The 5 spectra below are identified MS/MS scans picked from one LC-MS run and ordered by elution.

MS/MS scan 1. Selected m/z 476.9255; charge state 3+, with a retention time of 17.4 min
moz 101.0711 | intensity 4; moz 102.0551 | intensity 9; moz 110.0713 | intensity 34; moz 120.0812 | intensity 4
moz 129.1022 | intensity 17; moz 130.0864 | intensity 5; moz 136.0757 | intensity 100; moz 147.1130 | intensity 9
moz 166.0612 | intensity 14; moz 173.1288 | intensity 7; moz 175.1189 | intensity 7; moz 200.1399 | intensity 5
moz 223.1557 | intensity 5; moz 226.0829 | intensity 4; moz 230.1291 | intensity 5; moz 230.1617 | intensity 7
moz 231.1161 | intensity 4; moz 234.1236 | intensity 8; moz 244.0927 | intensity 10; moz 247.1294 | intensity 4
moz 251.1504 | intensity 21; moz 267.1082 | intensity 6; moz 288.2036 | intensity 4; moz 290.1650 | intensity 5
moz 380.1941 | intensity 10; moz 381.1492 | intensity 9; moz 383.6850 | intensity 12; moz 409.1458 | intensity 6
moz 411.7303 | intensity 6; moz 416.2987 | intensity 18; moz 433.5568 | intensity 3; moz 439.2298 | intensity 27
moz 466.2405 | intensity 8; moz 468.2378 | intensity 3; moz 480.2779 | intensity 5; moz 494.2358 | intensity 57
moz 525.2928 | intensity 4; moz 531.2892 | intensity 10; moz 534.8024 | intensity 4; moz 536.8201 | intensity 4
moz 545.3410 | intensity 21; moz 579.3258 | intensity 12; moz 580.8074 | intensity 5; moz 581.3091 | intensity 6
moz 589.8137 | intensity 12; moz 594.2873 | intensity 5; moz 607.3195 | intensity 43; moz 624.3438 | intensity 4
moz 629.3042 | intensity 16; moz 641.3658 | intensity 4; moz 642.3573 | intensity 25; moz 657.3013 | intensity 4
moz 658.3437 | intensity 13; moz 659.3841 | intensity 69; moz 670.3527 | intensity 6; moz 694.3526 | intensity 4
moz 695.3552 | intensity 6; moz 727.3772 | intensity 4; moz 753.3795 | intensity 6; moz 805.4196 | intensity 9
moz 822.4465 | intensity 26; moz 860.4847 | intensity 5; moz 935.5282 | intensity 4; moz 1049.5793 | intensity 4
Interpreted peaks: 147.11 is y1 +K; 416.30 is y3 +LR; 545.34 is y4 +E; 659.38 is y5 +N; 822.45 is y6 +Y; 411.73 is y6++; 935.53 is y7 +I; 1049.58 is y8 +N; 525.29 is y8++; 589.81 is y9++ +E; 658.34 is y10++ +H; 439.23 is y10+++; 251.15 is b2 +IH; 380.19 is b3 +E; 494.24 is b4 +N; 607.32 is b5 +I; 129.10 is y1-H2O; 130.09 is y1-NH3; 200.14 is y3-NH3++; 642.36 is y5-NH3; 805.42 is y6-NH3; 580.81 is y9-H2O++; 223.16 is a2; 466.24 is a4; 579.33 is a5; 226.08 is int EN-H2O; 244.09 is int EN; 267.11 is int HE; 381.15 is int HEN; 102.06 is imm(E); 110.07 is imm(H); 136.08 is imm(Y); 581.31 is y9-H2O++ isotope
Proposed peptides:
* IHENIYNELRK: 0.99
Molecular formula: C63H101N19O19 | Cleavages seen: 9 of 10 | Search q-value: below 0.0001 | Species: Akkermansia muciniphila | Stretches of unproven order: L9-R10

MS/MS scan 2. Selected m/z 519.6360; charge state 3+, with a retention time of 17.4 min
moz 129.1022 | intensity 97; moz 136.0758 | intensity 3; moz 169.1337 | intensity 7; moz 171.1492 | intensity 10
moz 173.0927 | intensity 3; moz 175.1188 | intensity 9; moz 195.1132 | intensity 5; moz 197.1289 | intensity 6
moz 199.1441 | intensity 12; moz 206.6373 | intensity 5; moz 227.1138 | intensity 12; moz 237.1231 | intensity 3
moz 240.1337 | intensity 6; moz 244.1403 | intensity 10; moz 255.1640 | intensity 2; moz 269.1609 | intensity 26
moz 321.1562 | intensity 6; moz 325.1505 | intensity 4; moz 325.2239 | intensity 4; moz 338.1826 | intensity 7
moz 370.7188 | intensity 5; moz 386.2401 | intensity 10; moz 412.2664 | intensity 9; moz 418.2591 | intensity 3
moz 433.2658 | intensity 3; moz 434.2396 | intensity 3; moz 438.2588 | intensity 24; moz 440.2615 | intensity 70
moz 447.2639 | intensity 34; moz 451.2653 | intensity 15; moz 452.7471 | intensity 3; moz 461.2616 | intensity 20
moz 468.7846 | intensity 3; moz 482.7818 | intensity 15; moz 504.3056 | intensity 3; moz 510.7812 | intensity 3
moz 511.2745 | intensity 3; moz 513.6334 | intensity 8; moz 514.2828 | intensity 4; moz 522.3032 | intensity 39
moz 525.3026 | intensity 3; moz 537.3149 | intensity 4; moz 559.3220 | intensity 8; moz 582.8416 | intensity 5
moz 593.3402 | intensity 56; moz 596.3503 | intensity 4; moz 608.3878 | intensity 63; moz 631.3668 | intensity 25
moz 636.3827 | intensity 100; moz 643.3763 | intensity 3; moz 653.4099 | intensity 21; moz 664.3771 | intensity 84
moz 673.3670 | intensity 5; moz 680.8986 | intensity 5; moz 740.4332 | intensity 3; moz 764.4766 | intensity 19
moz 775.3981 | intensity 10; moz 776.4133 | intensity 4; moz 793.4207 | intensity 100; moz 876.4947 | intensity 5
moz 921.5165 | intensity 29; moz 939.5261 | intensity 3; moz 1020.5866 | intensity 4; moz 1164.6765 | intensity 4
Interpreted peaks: 175.12 is y1 +R; 338.18 is y2 +Y; 451.27 is y3 +L; 522.30 is y4 +A; 593.34 is y5 +A; 664.38 is y6 +A; 793.42 is y7 +E; 921.52 is y8 +K; 461.26 is y8++; 1020.59 is y9 +V; 559.32 is y10++ +P; 244.14 is b2 +SR; 440.26 is b4 +PV; 537.31 is b5 +P; 269.16 is b5++; 636.38 is b6 +V; 764.48 is b7 +K; 447.26 is b8++ +E; 482.78 is b9++ +A; 321.16 is y2-NH3; 434.24 is y3-NH3; 452.75 is y8-NH3++; 227.11 is b2-NH3; 876.49 is b8-NH3; 438.26 is b8-H2O++; 412.27 is a4; 608.39 is a6; 513.63 is prec-H2O+++; 169.13 is int PV-CO; 197.13 is int PV; 325.22 is int PVK; 525.30 is int PVKEA; 136.08 is imm(Y)
Proposed peptides:
* SRPVPVKEAAALYR: 0.99
Molecular formula: C70H117N21O19 | Cleavages seen: 11 of 13 | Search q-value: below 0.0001 | Species: Akkermansia muciniphila | Stretches of unproven order: S1-R2, P3-V4
Probably co-isolated: VVVPPKGAAPSAVPAAK, charge 3, m/z 520.32; its peaks: 199.14 is b2; 386.24 is y4; 643.38 is y7; 740.43 is y8; 939.53 is y11; 1164.68 is y13

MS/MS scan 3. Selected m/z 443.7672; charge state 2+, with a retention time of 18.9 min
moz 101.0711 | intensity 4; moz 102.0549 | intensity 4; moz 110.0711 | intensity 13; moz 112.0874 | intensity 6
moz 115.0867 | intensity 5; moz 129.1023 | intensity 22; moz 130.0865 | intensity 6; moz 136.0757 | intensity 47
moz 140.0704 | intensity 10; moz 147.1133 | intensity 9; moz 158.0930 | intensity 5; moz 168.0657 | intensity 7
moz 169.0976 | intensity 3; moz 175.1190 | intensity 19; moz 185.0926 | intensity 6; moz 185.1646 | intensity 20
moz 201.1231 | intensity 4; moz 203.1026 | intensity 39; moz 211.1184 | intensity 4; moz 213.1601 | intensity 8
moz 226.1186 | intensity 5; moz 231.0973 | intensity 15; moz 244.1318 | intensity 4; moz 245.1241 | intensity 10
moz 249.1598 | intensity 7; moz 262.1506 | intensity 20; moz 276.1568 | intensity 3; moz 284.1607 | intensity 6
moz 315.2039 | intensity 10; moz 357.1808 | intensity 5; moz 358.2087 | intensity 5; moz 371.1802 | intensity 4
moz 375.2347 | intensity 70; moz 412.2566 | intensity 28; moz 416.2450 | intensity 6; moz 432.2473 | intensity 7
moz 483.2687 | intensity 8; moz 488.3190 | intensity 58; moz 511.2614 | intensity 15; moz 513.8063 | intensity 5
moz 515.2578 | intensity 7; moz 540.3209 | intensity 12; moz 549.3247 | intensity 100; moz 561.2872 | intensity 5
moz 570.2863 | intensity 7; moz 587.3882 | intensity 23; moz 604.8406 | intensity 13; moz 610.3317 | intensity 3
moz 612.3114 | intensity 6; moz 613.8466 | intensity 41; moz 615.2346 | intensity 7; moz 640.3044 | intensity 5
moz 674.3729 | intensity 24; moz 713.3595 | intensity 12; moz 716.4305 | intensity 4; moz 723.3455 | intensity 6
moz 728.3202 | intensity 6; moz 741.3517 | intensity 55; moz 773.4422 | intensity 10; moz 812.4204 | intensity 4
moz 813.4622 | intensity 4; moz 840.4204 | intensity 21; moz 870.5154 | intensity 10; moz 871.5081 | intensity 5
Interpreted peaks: 147.11 is y1 +K; 276.16 is y2 +E; 432.25 is y4 +GV; 561.29 is y5 +E; 674.37 is y6 +I; 773.44 is y7 +V; 213.16 is b2 +IV; 129.10 is y1-H2O; 130.09 is y1-NH3; 185.16 is a2; 102.05 is imm(E)
Proposed peptides:
* IVIEGVEK: 0.90
Molecular formula: C40H71N9O13 | Cleavages seen: 6 of 7 | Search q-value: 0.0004 | Species: Akkermansia muciniphila | Stretches of unproven order: G5-V6
Probably co-isolated: TEARGPEVILSR, charge 3, m/z 443.25; its peaks: 175.12 is y1; 231.10 is b2; 262.15 is y2; 375.23 is y3; 488.32 is y4; 515.26 is b5; 587.39 is y5; 612.31 is b6; 716.43 is y6; 741.35 is b7; 840.42 is b8

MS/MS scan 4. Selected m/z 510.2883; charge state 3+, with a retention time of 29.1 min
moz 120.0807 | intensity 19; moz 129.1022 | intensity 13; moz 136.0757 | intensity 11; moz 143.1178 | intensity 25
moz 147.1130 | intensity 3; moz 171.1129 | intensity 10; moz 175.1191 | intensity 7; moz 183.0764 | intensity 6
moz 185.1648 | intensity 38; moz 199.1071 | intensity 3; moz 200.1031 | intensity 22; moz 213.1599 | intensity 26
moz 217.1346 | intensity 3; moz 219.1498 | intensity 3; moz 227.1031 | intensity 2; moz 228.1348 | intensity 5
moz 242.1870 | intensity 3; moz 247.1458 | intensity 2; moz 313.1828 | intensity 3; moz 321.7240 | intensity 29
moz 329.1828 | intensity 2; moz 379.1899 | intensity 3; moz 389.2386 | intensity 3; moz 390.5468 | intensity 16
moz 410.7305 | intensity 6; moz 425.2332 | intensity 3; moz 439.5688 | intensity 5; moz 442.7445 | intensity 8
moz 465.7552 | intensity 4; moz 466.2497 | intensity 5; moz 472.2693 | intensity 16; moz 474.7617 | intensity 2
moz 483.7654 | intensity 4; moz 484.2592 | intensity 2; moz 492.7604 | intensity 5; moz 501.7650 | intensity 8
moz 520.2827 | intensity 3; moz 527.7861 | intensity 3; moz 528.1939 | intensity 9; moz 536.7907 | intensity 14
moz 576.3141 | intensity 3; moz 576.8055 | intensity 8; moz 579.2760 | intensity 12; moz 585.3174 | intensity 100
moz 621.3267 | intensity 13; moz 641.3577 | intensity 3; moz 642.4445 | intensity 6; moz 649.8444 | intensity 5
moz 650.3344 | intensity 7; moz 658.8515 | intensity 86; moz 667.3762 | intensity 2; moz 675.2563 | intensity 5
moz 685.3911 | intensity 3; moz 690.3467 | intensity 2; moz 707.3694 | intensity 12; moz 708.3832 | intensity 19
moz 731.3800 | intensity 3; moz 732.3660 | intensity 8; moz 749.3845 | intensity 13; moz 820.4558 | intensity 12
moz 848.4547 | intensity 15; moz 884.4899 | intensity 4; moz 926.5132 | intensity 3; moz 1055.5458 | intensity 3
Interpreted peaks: 175.12 is y1 +R; 642.44 is y5; 321.72 is y5++; 472.27 is y8++ +GED; 536.79 is y9++ +E; 585.32 is y10++ +P; 390.55 is y10+++; 658.85 is y11++ +F; 439.57 is y11+++; 708.38 is y12++ +V; 213.16 is b2 +IV; 621.33 is b11++; 926.51 is y8-NH3; 1055.55 is y9-NH3; 527.79 is y9-H2O++; 576.31 is y10-H2O++; 576.81 is y10-NH3++; 649.84 is y11-H2O++; 650.33 is y11-NH3++; 185.16 is a2; 199.11 is int PE-CO; 219.15 is int VF-CO; 227.10 is int PE; 247.15 is int VF; 528.19 is int PEGED; 120.08 is imm(F)
Proposed peptides:
* IVFPEGEDVRVLR: 0.99
Molecular formula: C69H113N19O20 | Cleavages seen: 8 of 12 | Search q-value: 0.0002 | Species: Akkermansia muciniphila | Stretches of unproven order: G6-D8, V9-V11

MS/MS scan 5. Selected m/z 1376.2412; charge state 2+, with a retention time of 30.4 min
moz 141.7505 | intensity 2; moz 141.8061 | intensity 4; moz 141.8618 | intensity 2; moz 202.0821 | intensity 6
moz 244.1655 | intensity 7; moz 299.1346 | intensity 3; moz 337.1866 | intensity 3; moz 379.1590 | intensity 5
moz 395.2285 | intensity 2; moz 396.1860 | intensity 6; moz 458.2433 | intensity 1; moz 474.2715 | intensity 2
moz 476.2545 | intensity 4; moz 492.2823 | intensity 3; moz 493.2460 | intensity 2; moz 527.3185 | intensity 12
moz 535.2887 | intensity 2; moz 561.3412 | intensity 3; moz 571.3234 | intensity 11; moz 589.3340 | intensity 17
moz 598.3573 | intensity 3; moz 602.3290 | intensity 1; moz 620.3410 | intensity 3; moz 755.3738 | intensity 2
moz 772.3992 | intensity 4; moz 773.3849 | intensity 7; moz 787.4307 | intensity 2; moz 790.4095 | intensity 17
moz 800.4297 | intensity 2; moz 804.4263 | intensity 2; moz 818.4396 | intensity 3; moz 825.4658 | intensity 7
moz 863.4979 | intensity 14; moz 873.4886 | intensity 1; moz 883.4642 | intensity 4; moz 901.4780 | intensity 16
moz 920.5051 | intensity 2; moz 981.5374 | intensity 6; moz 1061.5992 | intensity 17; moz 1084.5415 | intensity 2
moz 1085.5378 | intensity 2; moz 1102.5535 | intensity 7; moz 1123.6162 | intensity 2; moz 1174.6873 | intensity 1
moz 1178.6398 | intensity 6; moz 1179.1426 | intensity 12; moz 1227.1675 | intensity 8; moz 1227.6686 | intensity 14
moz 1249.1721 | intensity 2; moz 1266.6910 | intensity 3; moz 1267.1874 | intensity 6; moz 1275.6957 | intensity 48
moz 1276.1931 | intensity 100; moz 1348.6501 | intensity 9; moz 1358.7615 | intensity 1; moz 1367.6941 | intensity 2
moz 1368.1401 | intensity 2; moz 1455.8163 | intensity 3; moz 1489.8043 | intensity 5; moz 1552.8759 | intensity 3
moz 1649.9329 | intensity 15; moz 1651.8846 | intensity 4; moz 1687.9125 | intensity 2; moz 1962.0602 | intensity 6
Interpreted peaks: 244.17 is y2 +PK; 527.32 is y5 +PSV; 598.36 is y6 +A; 863.50 is y9 +PPA; 1061.60 is y11 +PT; 1174.69 is y12 +I; 1358.76 is y14 +PS; 1455.82 is y15 +P; 1552.88 is y16 +P; 1649.93 is y17 +P; 825.47 is y17++; 1962.06 is y21; 981.54 is y21++; 1178.64 is y25++; 1227.17 is y26++ +P; 1275.70 is y27++ +P; 202.08 is b2 +SN; 299.13 is b3 +P; 396.19 is b4 +P; 493.25 is b5 +P; 790.41 is b8 +PSI; 1102.55 is b12; 1266.69 is y27-H2O++; 1267.19 is y27-NH3++; 379.16 is b4-NH3; 772.40 is b8-H2O; 773.38 is b8-NH3; 1084.54 is b12-H2O; 1085.54 is b12-NH3; 337.19 is int PPAA; 395.23 is int PPSI; 492.28 is int PPPSI; 535.29 is int PTPPAA; 589.33 is int PPPPSI; 1179.14 is y25++ isotope; 1227.67 is y26++ isotope; 1276.19 is y27++ isotope
Proposed peptides:
* SNPPPPSIPGGTPPPPSIPTPPAAPSVPK: 0.99
Molecular formula: C127H199N31O37 | Cleavages seen: 15 of 28 | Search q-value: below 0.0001 | Stretches of unproven order: S1-N2, P6-I8, P9-T12, P16-S17, P19-T20, P21-A23, P25-V27, P28-K29

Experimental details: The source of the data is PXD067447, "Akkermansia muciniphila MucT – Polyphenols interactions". The sample comes from Akkermansia muciniphila ATCC BAA-835. Protease used: trypsin. The measurements used Orbitrap Exploris 480 as the mass spectrometer and HCD for fragmentation.